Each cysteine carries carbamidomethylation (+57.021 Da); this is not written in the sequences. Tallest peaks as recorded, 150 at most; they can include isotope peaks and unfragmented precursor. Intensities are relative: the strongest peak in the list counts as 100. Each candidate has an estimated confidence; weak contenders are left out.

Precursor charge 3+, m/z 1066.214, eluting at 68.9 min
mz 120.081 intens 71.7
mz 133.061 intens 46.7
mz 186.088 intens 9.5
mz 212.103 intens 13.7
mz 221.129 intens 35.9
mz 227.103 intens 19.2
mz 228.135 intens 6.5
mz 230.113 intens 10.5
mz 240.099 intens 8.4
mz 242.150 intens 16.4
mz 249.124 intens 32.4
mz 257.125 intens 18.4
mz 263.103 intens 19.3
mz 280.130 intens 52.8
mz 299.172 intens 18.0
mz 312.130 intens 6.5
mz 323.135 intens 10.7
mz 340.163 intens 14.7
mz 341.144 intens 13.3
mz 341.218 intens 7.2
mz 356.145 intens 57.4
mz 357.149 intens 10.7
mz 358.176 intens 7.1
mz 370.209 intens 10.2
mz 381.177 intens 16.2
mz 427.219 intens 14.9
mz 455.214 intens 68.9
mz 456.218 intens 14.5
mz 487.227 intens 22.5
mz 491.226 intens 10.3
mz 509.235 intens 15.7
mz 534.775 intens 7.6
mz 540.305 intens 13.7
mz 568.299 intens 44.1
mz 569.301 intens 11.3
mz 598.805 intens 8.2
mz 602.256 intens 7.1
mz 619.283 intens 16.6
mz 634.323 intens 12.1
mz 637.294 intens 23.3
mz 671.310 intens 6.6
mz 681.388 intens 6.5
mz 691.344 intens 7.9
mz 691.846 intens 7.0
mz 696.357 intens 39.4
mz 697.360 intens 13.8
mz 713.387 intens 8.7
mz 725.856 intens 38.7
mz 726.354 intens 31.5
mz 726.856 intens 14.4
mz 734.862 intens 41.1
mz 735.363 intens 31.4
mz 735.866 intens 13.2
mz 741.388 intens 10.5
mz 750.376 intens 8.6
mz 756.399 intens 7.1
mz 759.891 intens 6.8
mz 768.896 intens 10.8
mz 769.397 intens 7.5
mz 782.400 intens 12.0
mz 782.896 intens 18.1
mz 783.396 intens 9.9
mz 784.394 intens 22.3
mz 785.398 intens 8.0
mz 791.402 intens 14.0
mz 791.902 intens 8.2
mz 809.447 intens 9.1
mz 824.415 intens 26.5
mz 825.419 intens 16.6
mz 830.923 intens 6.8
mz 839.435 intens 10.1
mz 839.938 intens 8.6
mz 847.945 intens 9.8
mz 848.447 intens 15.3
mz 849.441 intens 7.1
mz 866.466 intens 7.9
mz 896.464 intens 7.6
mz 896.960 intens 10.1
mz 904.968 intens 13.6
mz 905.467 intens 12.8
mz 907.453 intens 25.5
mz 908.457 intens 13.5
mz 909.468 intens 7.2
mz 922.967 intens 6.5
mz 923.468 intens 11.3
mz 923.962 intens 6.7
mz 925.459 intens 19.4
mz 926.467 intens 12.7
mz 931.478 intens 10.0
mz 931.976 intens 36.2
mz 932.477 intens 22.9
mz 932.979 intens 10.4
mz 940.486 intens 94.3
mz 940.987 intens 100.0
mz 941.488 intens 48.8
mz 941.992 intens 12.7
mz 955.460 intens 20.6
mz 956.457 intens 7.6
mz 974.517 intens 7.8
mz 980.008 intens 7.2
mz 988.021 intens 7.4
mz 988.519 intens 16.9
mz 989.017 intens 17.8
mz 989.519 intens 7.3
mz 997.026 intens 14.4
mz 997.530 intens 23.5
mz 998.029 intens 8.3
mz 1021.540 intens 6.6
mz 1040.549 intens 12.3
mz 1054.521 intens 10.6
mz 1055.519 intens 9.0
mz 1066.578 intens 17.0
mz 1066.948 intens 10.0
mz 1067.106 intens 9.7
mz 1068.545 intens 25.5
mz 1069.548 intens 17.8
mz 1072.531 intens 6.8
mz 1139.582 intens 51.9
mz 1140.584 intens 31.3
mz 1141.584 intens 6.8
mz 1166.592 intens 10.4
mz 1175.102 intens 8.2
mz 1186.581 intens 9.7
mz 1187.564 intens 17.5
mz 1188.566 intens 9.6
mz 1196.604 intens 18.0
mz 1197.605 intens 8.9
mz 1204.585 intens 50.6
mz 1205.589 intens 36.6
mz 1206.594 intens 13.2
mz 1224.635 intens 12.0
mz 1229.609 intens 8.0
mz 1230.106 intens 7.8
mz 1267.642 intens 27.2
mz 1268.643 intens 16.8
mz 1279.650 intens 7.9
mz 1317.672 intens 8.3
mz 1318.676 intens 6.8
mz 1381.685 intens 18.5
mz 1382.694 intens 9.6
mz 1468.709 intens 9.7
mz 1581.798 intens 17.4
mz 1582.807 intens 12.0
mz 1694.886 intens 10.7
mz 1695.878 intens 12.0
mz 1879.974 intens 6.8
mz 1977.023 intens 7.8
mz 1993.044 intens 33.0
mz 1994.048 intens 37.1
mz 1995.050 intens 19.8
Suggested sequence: TNDRPSIGNLAGANSLLNALPEEVIQQTFN
Estimated confidence: 0.99
Intensity explained: 82%
Bonds covered: 21 of 29
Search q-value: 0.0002
Observed mass: 3195.620 Da
Peptide ends: one end was not made by the enzyme
Order not fixed by the main ion series: T1-R4, P5-S6, G8-N9, P21-V24
Assignments:
133.06 y1
280.13 y2
381.18 y3
509.24 y4
637.29 y5
750.38 y6
1204.59 y10
1317.67 y11
487.23 b4
671.31 b6
784.39 b7
955.46 b9
1068.55 b10
534.78 b10++
1139.58 b11
1196.60 b12
598.81 b12++
1267.64 b13
634.32 b13++
1381.69 b14
691.34 b14++
1468.71 b15
734.86 b15++
1581.80 b16
791.40 b16++
1694.89 b17
847.95 b17++
904.97 b18++
1879.97 b19
940.49 b19++
1993.04 b20
997.03 b20++
263.10 y2-NH3
491.23 y4-H2O
619.28 y5-H2O
1186.58 y10-H2O
1187.56 y10-NH3
725.86 b15-H2O++
782.40 b16-H2O++
782.90 b16-NH3++
839.44 b17-NH3++
931.48 b19-H2O++
931.98 b19-NH3++
988.02 b20-H2O++
988.52 b20-NH3++
756.40 a7
1040.55 a10
186.09 internal AN
212.10 internal QT-H2O
221.13 internal TF-CO
227.10 internal PE
228.14 internal NL
230.11 internal QT
242.15 internal IQ
249.12 internal TF
257.13 internal QQ
299.17 internal NLA
341.22 internal LLN
356.15 internal PEE
370.21 internal IQQ
455.21 internal PEEV
456.22 internal DRPS
568.30 internal PEEVI
696.36 internal PEEVIQ
120.08 immonium F
357.15 internal PEE 13C
569.30 internal PEEVI 13C
691.85 b14++ 13C
697.36 internal PEEVIQ 13C
726.35 b15-H2O++ 13C
726.86 b15-H2O++ 13C2
735.36 b15++ 13C
735.87 b15++ 13C2
783.40 b16-NH3++ 13C
785.40 b7 13C
791.90 b16++ 13C
839.94 b17-NH3++ 13C
848.45 b17++ 13C
905.47 b18++ 13C
932.48 b19-NH3++ 13C
932.98 b19-NH3++ 13C2
940.99 b19++ 13C
941.49 b19++ 13C2
941.99 b19++ 13C3
956.46 b9 13C
989.02 b20-NH3++ 13C
989.52 b20-NH3++ 13C2
997.53 b20++ 13C
998.03 b20++ 13C2
1069.55 b10 13C
1140.58 b11 13C
1141.58 b11 13C2
1188.57 y10-NH3 13C
1197.61 b12 13C
1205.59 y10 13C
1206.59 y10 13C2
1268.64 b13 13C
1318.68 y11 13C
1382.69 b14 13C
1582.81 b16 13C
1695.88 b17 13C
1994.05 b20 13C
1995.05 b20 13C2

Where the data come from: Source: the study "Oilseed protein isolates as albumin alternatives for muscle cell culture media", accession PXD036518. Experimental condition: organism: Glycine max; material: soybean protein isolate; extract: alkaline extraction, acid precipitation, soluble at pH 7.2, ultrafiltration 3 kDa. The protease here was trypsin. MS instrument: Orbitrap Exploris 480 | fragmentation: HCD.